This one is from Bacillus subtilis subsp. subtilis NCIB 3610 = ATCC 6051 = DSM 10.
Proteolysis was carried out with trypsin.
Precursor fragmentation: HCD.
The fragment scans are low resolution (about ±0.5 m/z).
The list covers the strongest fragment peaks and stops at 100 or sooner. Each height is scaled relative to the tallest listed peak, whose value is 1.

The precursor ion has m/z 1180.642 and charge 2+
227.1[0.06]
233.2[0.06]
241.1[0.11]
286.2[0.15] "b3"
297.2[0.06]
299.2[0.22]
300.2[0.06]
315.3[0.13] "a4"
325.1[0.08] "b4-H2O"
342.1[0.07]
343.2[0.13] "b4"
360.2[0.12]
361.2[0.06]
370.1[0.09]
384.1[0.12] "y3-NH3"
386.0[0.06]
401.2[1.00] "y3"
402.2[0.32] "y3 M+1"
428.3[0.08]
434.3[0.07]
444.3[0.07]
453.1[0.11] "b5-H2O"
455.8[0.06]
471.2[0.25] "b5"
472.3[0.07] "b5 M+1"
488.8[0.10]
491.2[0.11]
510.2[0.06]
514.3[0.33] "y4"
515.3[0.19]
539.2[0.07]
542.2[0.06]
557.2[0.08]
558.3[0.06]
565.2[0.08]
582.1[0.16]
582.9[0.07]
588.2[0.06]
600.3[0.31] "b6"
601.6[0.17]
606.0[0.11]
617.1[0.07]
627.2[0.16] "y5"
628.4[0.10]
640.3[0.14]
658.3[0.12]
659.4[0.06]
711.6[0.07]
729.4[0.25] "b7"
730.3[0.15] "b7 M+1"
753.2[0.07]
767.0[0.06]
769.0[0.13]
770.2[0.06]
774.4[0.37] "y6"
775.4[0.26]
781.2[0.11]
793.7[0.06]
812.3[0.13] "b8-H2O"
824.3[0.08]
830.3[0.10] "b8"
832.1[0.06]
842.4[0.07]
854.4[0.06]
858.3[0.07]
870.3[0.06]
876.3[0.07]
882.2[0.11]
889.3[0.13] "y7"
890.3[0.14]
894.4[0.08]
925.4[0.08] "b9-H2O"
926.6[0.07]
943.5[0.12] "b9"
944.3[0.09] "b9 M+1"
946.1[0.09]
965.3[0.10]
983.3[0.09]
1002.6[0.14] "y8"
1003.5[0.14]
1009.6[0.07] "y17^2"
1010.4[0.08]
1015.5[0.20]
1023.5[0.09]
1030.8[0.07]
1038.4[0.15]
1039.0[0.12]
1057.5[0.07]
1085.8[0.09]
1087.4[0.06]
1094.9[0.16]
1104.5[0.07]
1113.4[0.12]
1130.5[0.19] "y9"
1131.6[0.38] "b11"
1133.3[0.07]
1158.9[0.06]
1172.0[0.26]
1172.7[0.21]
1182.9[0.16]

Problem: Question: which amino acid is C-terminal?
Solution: Arginine, i.e. R.

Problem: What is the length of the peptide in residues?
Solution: 21 residues long.

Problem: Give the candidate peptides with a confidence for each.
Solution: TAIGKEETLSTVQLDFLLPER (secure)

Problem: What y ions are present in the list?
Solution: y3, y4, y5, y6, y7, y8, y9 and y17.

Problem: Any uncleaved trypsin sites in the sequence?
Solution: 1 (after K5).

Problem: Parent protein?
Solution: Threonine--tRNA ligase 1 (thrS, P18255), residues 480 to 500.